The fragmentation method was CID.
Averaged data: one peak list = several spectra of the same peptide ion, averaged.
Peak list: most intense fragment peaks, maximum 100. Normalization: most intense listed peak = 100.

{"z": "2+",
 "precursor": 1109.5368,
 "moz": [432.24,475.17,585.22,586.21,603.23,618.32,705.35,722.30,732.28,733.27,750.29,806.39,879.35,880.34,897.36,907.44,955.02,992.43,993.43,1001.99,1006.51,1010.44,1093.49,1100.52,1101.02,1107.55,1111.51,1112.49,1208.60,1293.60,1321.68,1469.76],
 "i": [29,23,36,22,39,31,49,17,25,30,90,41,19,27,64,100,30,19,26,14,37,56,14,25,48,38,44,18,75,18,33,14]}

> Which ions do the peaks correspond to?
432.24 (y4); 475.17 (b5); 585.22 (b6-H2O); 603.23 (b6); 618.32 (y5); 705.35 (y6); 722.30 (a7); 732.28 (b7-H2O); 733.27 (b7-NH3); 750.29 (b7); 806.39 (y7); 879.35 (b8-H2O); 880.34 (b8-NH3); 897.36 (b8); 907.44 (y8); 992.43 (b9-H2O); 1006.51 (y9); 1010.44 (b9); 1093.49 (b10-H2O); 1100.52 (prec-H2O++); 1101.02 (prec-H2O++ M+1); 1107.55 (y10); 1208.60 (y11); 1293.60 (b12-H2O); 1321.68 (y12)

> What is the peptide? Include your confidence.
DTNGSQFFITTVTTSWLDGK
How sure: 99%

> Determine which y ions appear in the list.
y4, y5, y6, y7, y8, y9, y10, y11 and y12.